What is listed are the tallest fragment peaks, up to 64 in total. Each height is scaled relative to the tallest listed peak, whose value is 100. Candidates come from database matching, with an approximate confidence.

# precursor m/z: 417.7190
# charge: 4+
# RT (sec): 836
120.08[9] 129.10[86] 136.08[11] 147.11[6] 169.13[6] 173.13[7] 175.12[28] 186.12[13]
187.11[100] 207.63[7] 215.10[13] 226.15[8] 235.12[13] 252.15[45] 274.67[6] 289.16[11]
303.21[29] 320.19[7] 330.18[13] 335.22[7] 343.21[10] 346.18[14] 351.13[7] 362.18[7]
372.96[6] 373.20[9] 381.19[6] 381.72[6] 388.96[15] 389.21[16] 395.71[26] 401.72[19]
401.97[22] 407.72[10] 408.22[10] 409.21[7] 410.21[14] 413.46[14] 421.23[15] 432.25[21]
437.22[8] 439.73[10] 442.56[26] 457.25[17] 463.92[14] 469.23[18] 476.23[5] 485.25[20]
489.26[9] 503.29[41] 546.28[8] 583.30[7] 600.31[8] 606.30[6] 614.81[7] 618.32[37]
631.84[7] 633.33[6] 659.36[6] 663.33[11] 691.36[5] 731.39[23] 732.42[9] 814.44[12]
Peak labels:
- 175.12: y1
- 187.11: a2
- 207.63: y3-H2O²⁺
- 215.10: b2
- 226.15: int(KP)
- 235.12: int(PH)
- 252.15: y4²⁺
- 289.16: b5²⁺
- 303.21: y2
- 346.18: b6²⁺
- 388.96: y13⁴⁺
- 389.21: y13⁴⁺ M+1
- 395.71: b7²⁺
- 401.72: parent-CH4SO⁴⁺
- 401.97: parent-CH4SO⁴⁺ M+1
- 410.21: y10³⁺
- 413.46: parent-NH3⁴⁺
- 432.25: y3
- 439.73: y7²⁺
- 442.56: y11³⁺
- 469.23: b8²⁺
- 485.25: y12³⁺
- 489.26: y8²⁺
- 503.29: y4
- 546.28: y9²⁺
- 600.31: y5-H2O
- 606.30: y10-NH3²⁺
- 614.81: y10²⁺
- 618.32: y5
- 663.33: y11²⁺
- 691.36: b6
- 731.39: y6
- 814.44: y7-CH4SO
Best candidate: DVKPHNVM(ox)IDAEKR (prob. 99%)
Elemental formula: C70H118N22O23S
Theoretical neutral mass: 1666.8461 Da
Mass error: +0.5 ppm
Intensity explained: 65%
Bonds covered: 13 of 13
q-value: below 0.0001
Protein match: Casein kinase II subunit alpha (kin-3, P18334)
Residues: 155-168
Neutral mass: 1666.847 Da

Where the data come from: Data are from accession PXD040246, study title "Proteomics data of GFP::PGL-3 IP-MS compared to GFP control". The sample under study is from Caenorhabditis elegans. Recorded for this sample: material: embryos; treatment: heat stress (26 °C); extract: GFP-Trap immunoprecipitation. The proteins were cleaved with trypsin. Spectra were recorded on Orbitrap Exploris 480 using HCD fragmentation.